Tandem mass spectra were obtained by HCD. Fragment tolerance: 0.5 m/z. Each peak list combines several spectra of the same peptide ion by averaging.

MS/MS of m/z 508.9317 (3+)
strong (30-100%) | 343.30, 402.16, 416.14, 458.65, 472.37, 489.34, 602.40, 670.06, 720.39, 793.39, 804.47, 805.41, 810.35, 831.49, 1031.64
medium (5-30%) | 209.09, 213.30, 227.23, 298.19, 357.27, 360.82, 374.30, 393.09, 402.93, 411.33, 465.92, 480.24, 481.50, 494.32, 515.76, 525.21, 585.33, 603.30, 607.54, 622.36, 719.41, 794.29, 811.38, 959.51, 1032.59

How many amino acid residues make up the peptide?
Residues: 14.

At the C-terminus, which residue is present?
Lysine (K)

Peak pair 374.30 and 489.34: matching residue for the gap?
Taking the difference yields 115.04, in agreement with aspartate (D), residue mass 115.03.

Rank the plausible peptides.
WVAHGSGDIIDNIK, high

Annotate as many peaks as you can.
b3 (357.27), y3 (374.30), y7^2 (416.14), y4 (489.34), b4 (494.32), y5 (602.40), y5 13C (603.30), y13^2 (670.06), b8 (810.35), b8 13C (811.38), y10 (1031.64), y10 13C (1032.59)

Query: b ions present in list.
b3, b4 and b8.

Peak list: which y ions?
y3, y4, y5, y7, y10 and y13.

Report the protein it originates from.
Uncharacterized tRNA/rRNA methyltransferase LasT (lasT, P37005), residues 46 to 59.